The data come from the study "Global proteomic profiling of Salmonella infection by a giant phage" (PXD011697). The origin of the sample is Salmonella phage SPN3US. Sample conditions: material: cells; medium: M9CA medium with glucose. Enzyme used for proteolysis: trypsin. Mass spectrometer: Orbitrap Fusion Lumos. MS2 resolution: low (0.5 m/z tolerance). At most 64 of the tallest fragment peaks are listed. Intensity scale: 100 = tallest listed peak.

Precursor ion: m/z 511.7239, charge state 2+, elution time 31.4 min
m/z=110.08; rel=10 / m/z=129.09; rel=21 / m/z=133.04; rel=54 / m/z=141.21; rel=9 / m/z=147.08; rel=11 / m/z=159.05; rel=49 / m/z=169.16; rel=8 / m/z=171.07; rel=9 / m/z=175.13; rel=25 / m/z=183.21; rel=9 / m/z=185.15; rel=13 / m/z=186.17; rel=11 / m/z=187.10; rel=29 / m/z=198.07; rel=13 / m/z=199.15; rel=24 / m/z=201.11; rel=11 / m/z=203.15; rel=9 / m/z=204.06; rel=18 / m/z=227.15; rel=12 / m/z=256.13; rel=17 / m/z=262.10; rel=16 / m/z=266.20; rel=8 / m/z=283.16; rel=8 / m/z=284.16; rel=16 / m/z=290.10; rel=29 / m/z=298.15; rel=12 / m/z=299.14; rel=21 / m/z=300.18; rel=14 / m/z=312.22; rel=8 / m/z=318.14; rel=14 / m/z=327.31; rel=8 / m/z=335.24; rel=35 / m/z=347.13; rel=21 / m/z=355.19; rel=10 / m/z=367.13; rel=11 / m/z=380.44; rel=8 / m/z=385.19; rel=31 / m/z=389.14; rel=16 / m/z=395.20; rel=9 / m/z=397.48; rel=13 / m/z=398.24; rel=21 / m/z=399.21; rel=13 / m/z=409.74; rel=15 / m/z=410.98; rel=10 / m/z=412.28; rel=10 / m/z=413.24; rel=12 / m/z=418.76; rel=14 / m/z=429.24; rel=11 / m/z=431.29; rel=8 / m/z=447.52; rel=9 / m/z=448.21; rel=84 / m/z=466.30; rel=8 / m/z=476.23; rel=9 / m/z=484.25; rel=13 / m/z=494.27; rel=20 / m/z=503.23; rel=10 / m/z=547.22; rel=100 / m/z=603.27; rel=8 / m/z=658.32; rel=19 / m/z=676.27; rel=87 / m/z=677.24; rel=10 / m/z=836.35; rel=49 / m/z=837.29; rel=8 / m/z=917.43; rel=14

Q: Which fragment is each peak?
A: 175.13 is y1 +R, 335.24 is y2 +C[Carbamidomethyl], 448.21 is y3 +I, 547.22 is y4 +V, 676.27 is y5 +E, 836.35 is y6 +C[Carbamidomethyl], 418.76 is y6 2+, 187.10 is b2 +DA, 347.13 is b3 +C[Carbamidomethyl], 476.23 is b4 +E, 318.14 is y2-NH3, 431.29 is y3-NH3, 658.32 is y5-H2O, 169.16 is b2-H2O, 159.05 is a2, 677.24 is y5 13C, 837.29 is y6 13C

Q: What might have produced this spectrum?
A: DAC[Carbamidomethyl]EVIC[Carbamidomethyl]R
Certainty: confident, 99%

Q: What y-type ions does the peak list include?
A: y1, y2, y3, y4, y5 and y6.

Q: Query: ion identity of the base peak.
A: Ion y4 is the peak at m/z 547.22: the last 4 residues (VICR), charge 1+.